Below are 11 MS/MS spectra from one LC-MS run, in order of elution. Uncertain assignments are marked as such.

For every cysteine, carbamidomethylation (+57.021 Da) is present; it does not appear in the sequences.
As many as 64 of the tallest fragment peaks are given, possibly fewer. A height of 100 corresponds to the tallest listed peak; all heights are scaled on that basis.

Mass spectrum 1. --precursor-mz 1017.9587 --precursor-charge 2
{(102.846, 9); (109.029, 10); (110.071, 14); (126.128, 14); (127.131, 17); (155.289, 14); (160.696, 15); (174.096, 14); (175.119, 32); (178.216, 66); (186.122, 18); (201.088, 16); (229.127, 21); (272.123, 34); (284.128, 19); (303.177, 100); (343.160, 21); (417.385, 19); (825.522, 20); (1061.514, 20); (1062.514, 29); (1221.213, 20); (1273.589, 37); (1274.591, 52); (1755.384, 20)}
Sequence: EAAGVDAM[+15.9949]PDATTQELDGAR at M+1
Chance of being right: 0.90
Stretches of unproven order: E1-A2, G4-M8, P9-D10, A11-D17, G18-A19
Identified fragments:
y1: 175.119
b2: 201.088
y2-NH3: 229.127
b3: 272.123
y3: 303.177
internal AGVD: 343.160
y10: 1061.514
y10 iso1: 1062.514
y12: 1273.589
y12 iso1: 1274.591

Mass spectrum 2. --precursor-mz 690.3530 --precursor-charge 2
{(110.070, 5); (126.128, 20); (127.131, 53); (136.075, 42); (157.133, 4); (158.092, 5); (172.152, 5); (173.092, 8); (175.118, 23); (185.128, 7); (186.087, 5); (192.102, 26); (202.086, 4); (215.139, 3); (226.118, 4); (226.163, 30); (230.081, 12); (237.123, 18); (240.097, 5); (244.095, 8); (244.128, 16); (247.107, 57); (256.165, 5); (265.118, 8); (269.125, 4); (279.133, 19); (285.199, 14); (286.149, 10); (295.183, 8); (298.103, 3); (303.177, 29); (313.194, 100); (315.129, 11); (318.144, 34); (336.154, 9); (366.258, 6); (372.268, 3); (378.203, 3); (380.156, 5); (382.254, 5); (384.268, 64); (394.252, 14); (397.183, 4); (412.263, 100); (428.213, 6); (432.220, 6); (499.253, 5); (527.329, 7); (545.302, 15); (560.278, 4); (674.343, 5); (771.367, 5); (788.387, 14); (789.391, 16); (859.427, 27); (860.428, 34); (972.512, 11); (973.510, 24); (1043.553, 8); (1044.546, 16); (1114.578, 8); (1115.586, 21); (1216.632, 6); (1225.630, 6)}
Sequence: YTAALANEIEQR at M+1
Chance of being right: 0.99
Stretches of unproven order: Y1-T2
Identified fragments:
immonium Y: 136.075
y1-NH3: 158.092
y1: 175.118
internal TAA-H2O: 226.118
a2: 237.123
internal TAA: 244.128
b2-H2O: 247.107
internal AAL: 256.165
b2: 265.118
y2-NH3: 286.149
y2: 303.177
internal ANE: 315.129
b3-H2O: 318.144
b3: 336.154
internal LANE: 428.213
y3: 432.220
y4: 545.302
y5: 674.343
y6-NH3: 771.367
y6: 788.387
y6 iso1: 789.391
y7: 859.427
y7 iso1: 860.428
y8: 972.512
y8 iso1: 973.510
y9: 1043.553
y10: 1114.578
y10 iso1: 1115.586

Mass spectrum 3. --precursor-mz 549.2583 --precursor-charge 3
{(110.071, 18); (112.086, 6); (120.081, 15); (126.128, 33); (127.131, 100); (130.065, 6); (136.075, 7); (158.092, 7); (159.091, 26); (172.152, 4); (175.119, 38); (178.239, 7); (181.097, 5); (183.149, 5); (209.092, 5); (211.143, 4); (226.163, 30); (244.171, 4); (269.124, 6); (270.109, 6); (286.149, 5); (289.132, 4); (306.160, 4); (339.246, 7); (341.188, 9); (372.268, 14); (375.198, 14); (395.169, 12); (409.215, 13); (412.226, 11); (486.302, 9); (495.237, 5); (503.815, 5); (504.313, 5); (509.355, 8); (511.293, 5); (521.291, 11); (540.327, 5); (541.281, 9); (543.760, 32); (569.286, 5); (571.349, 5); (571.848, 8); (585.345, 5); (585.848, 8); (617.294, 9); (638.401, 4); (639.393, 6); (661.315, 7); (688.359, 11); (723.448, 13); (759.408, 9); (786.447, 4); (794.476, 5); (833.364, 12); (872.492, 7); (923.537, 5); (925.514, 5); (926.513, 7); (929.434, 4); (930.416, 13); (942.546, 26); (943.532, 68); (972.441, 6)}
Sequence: EPWFPGDEEVERR
Chance of being right: 0.90
Mass error: -0.1 ppm | Stretches of unproven order: E1-W3, G6-D7, E8-R12
Identified fragments:
immonium R-NH3: 112.086
immonium F: 120.081
y1-NH3: 158.092
immonium W: 159.091
y1: 175.119
b2-H2O: 209.092
internal PGD: 270.109
b3-H2O: 395.169
y6++: 409.215
y8++: 495.237
y9++: 543.760
y10++: 617.294
y8-NH3: 972.441

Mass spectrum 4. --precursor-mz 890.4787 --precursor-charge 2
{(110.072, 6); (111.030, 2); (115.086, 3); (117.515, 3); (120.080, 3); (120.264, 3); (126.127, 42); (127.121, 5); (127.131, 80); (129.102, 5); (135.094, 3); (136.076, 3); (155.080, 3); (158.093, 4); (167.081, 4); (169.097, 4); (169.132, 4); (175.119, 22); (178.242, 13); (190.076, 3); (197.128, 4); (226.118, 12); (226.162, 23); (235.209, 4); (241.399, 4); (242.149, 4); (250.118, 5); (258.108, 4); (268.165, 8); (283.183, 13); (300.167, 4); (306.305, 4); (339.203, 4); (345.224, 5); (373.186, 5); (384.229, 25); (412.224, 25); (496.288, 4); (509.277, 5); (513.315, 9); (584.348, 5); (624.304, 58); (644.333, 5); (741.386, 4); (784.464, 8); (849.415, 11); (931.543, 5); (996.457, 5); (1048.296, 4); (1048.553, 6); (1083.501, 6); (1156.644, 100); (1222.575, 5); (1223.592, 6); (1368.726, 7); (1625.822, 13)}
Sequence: PKGEPDPQFSLAPVAAR
Chance of being right: 0.90
Mass error: +6.4 ppm | Stretches of unproven order: P1-E4, P7-Q8, P13-A16
Identified fragments:
immonium F: 120.080
y1-NH3: 158.093
internal AP: 169.097
internal PV-CO: 169.132
y1: 175.119
internal PV: 197.128
internal PQ: 226.118
internal VAA: 242.149
internal APV: 268.165
y3-NH3: 300.167
internal APVA: 339.203
internal PQF: 373.186
y8-NH3++: 384.229
b4: 412.224
y5-NH3: 496.288
b5: 509.277
y5: 513.315
y6: 584.348
b6: 624.304
y8: 784.464
b8: 849.415
y9: 931.543
b10: 1083.501
y11: 1156.644
y13: 1368.726

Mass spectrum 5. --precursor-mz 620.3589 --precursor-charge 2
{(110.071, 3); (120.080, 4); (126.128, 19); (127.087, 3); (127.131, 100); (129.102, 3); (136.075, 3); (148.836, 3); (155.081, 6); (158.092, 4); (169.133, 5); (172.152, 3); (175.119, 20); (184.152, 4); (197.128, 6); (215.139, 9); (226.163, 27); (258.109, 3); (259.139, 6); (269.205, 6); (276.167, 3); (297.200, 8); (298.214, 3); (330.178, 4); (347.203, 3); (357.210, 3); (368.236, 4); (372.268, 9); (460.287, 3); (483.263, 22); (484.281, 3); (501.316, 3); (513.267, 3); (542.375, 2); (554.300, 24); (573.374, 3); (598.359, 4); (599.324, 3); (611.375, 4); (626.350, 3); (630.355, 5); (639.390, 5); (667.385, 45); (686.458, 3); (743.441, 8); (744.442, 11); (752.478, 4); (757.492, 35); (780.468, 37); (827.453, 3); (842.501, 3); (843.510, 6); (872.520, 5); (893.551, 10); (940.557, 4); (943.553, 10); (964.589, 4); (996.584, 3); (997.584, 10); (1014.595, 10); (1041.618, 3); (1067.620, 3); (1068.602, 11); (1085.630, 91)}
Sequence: EIGPVLENVIR at M+1
Chance of being right: 0.80
Identified fragments:
y1-NH3: 158.092
y1: 175.119
a2: 215.139
y4-NH3: 484.281
y4: 501.316
y5: 630.355
y6: 743.441
y6 iso1: 744.442
y7: 842.501
y7 iso1: 843.510
y9: 996.584
y9 iso1: 997.584

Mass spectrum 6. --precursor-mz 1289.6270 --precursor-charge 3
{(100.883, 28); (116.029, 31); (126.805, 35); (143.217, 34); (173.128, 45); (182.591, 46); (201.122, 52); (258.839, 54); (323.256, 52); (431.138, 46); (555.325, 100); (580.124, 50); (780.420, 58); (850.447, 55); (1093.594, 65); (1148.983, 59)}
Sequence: SIACGADAVM[+15.9949]LGEPLAGAAEAPGQGLYWTAASAHPSVPR at M+1
Chance of being right: 0.55
Identified fragments:
a2: 173.128
b2: 201.122
y5: 555.325
y8: 850.447
y11: 1093.594

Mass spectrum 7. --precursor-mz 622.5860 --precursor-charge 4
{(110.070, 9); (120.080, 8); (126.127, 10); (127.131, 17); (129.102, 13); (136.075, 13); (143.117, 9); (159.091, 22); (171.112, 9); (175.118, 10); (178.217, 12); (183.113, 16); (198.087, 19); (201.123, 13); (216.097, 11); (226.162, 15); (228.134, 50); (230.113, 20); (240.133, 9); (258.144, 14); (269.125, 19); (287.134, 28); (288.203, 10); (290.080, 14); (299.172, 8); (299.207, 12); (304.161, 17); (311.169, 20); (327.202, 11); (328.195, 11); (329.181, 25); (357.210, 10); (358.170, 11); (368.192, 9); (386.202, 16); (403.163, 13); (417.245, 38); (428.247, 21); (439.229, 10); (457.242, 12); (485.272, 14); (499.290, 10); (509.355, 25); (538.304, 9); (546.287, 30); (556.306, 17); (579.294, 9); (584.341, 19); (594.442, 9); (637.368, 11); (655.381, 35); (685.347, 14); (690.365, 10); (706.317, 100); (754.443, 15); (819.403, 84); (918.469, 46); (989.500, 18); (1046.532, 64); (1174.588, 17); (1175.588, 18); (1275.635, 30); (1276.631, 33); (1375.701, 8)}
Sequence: AGVVTGVAVAAGSAVTQGAVLCELRE at M+2
Chance of being right: 0.99
Stretches of unproven order: A1-V3, A10-V15, R25-E26
Identified fragments:
internal VA-CO: 143.117
internal VA: 171.112
internal VT-H2O: 183.113
internal AGS-H2O: 198.087
internal VT: 201.123
internal AGS: 216.097
b3: 228.134
internal TQ: 230.113
internal VTG-H2O: 240.133
internal VTG: 258.144
y2-NH3: 287.134
internal CE: 290.080
internal VAAG: 299.172
a4: 299.207
y2: 304.161
internal VTQ-H2O: 311.169
b4: 327.202
internal VTQ: 329.181
internal GVVT: 357.210
internal TQGA: 358.170
internal VTQG: 386.202
internal LCE: 403.163
y3: 417.245
b5: 428.247
b6: 485.272
y4: 546.287
b7: 584.341
b8-H2O: 637.368
b8: 655.381
y5: 706.317
b9: 754.443
y6: 819.403
y7: 918.469
y8: 989.500
y9: 1046.532
y10: 1174.588
y10 iso1: 1175.588
y11: 1275.635
y11 iso1: 1276.631

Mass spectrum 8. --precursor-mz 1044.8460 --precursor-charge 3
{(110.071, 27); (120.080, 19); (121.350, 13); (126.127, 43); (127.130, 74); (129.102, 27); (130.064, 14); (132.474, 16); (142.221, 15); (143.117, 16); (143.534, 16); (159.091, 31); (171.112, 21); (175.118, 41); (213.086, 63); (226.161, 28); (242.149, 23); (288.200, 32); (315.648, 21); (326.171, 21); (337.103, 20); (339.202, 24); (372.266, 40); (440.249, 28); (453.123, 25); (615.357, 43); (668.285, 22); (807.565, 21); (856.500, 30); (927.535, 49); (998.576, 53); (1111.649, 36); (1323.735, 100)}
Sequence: VATSVAWGAWDGGGM[+15.9949]SSATPDIAAQLAQAGLR at M+1
Chance of being right: 0.85
Stretches of unproven order: V1-A2, T3-T19, P20-D21, Q25-L26, A27-G30
Identified fragments:
a2: 143.117
immonium W: 159.091
b2: 171.112
y1: 175.118
internal PD: 213.086
internal QL: 242.149
y2: 288.200
internal PDI: 326.171
b5-H2O: 440.249
y6: 615.357
y8: 856.500
y9: 927.535
y10: 998.576
y11: 1111.649
y13: 1323.735

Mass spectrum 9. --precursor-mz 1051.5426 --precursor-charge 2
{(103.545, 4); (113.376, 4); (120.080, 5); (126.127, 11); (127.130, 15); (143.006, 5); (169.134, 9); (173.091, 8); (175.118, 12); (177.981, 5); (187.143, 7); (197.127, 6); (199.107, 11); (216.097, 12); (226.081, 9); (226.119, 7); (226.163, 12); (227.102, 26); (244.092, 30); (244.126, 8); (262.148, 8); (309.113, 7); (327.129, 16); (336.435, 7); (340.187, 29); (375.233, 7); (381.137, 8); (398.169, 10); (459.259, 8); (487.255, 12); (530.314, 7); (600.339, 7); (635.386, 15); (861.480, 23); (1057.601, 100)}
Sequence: NETAATLDLDPVPELFISR at M+1
Chance of being right: 0.90
Stretches of unproven order: N1-E2, T3-D10, P11-V12, P13-E14, L15-F16
Identified fragments:
immonium F: 120.080
internal PV-CO: 169.134
internal TA: 173.091
y1: 175.118
internal PV: 197.127
internal PE-CO: 199.107
a2: 216.097
b2-H2O: 226.081
internal TAA-H2O: 226.119
internal PE: 227.102
b2: 244.092
internal TAA: 244.126
y2: 262.148
b3-H2O: 327.129
internal PEL: 340.187
y3: 375.233
b4-H2O: 398.169
internal PELF: 487.255
internal PELFI: 600.339
y5: 635.386
y7: 861.480
y9: 1057.601

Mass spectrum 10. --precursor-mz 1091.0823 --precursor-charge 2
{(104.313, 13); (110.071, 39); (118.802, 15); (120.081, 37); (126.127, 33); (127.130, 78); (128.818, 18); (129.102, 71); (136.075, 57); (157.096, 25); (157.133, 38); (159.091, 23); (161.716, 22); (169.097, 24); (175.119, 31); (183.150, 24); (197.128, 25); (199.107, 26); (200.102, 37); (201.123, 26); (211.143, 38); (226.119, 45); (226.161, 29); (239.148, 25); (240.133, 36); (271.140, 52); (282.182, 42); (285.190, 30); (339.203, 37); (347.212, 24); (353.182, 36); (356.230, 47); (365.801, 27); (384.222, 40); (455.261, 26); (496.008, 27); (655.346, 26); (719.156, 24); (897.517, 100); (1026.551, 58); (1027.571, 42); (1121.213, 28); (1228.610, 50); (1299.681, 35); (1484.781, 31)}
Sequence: AGALAALEALASDEPSPALVTGR at M+1
Chance of being right: 0.90
Stretches of unproven order: A1-A3, L4-A5, L7-A11, S12-D13, P15-G22
Identified fragments:
y1: 175.119
b3: 200.102
internal PAL: 282.182
internal PSPA: 353.182
a5: 356.230
b5: 384.222
b6: 455.261
y9: 897.517
y10: 1026.551
y12: 1228.610

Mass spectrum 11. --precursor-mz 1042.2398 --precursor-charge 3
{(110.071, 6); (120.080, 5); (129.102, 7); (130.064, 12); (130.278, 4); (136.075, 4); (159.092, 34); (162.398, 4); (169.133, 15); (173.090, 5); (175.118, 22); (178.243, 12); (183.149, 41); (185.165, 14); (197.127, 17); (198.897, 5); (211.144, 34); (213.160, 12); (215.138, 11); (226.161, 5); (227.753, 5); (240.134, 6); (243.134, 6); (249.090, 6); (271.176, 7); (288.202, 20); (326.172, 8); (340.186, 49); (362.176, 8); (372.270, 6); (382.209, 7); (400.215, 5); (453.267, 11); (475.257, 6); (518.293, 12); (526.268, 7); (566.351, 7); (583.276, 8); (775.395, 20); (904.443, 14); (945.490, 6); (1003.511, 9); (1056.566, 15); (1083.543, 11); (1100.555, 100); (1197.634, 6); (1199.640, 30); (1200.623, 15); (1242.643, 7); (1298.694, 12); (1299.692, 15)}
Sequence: LVLTM[+15.9949]LGTGATWPIELLVVPVEAGETELR at M+1
Chance of being right: 0.90
Stretches of unproven order: L1-V2, L3-L17, A23-E25, T26-E27
Identified fragments:
immonium W: 159.092
internal VP-CO: 169.133
internal AT: 173.090
y1: 175.118
internal PI-CO: 183.149
a2: 185.165
internal VP: 197.127
internal PI: 211.144
b2: 213.160
internal LT: 215.138
internal IE: 243.134
internal TM[+15.9949]: 249.090
y2-NH3: 271.176
y2: 288.202
internal PVE: 326.172
internal PIE: 340.186
internal LTM[+15.9949]: 362.176
y3-NH3: 400.215
internal PIEL: 453.267
internal LTM[+15.9949]L: 475.257
y4: 518.293
internal WPIE: 526.268
internal PIELL: 566.351
internal PVEAGE: 583.276
y7: 775.395
y8: 904.443
y9: 1003.511
b11-H2O: 1056.566
y10-NH3: 1083.543
y10: 1100.555
y11: 1199.640
b12-H2O: 1242.643
y12: 1298.694
y12 iso1: 1299.692

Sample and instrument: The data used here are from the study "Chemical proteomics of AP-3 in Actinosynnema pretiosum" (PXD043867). Sample species: Actinosynnema pretiosum. Mycelial lysate incubated with probe, UV 365 nm crosslinking, click to biotin-azide, streptavidin enrichment, on-bead trypsin digestion, TMT 126 (dead-YNE) / 127 (QG-YNE) labelling; nanoLC PepMap C18, Orbitrap Fusion Lumos. Recorded for this sample: strain: ATCC 31280; material: mycelium cell lysate; genotype: wild type; extract: photoaffinity probe pull-down, streptavidin enrichment; tmt mix: dead-YNE control probe (126) and QG-YNE AP-3 probe (127). Proteolysis was carried out with trypsin. For these measurements the instrument was Orbitrap Fusion Lumos and fragmentation was done by HCD.